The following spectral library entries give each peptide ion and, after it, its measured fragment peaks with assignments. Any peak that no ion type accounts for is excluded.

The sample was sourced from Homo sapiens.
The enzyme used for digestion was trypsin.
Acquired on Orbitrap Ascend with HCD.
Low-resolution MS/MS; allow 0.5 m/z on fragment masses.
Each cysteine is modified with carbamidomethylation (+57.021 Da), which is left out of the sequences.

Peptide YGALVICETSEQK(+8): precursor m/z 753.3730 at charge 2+
(221.05,40.7) b_2,(292.06,76.5) b_3,(365.19,31.6) y_6^2+,(377.11,21.6) a_4,(405.17,23.6) b_4,(476.26,15.5) a_5,(482.27,11.7) y_4-NH3,(504.30,14.7) b_5,(551.29,51.7) y_9^2+,(600.35,19.9) y_5
(671.88,17.2) y_12^2+,(729.34,15.9) y_6,(889.44,56.0) y_7,(1002.52,100.0) y_8,(1101.57,50.1) y_9,(1214.60,19.8) y_10
ID confidence: secure, 99%